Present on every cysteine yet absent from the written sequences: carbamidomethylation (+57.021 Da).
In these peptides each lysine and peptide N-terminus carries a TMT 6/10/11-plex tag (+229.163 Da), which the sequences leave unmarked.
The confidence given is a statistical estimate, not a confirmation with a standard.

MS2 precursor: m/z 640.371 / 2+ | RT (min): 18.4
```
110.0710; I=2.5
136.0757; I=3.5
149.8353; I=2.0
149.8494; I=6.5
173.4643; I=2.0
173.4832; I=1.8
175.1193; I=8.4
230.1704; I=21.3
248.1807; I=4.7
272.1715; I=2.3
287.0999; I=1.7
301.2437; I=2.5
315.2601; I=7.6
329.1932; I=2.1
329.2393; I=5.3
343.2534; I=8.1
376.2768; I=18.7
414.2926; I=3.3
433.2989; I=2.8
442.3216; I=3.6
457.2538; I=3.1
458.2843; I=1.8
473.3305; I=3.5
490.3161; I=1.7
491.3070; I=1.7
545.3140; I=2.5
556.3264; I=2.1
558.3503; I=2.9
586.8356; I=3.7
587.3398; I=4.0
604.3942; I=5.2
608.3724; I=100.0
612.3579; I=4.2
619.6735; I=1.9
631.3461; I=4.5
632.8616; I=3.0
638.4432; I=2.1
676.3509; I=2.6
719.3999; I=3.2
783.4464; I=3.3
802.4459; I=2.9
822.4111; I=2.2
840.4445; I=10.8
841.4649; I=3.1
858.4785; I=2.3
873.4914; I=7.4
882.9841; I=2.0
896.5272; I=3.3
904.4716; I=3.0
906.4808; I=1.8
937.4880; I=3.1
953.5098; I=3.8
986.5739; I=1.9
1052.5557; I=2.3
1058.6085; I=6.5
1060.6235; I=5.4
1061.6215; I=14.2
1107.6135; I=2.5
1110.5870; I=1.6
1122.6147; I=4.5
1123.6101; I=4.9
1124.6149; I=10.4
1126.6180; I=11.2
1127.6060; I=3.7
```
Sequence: IAM(+15.99)DLDK, 0.90
Modifications: oxidation on M3 | Explained intensity: 50% | Backbone bonds with an ion: 6 of 6 | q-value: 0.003 | Protein match: Carbamoyl phosphate synthase arginine-specific large chain, chloroplastic (CHLRE_08g358580v5, A0A2K3DGA4) | Protein's organism: Chlamydomonas reinhardtii | Stretches of unproven order: none
Assigned peaks: precursor-64^2+ 608.3724, whole tag 230.1704, y(1) 376.2768, b(1) 343.2534, a(1) 315.2601, y(6)-64 873.4914, y(3) 604.3942, b(4)-64 612.3579, b(2) 414.2926, y(4) 719.3999, y(6) 937.4880, b(6) 904.4716, b(4) 676.3509, y(2) 491.3070

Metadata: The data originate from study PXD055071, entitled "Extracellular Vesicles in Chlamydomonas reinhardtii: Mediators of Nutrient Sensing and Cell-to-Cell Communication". Taxonomy: Chlamydomonas reinhardtii. Recorded for this sample: material: extracellular vesicles from culture medium. Proteins were subjected to digestion with trypsin. Mass spectrometer Orbitrap Fusion, fragmentation HCD.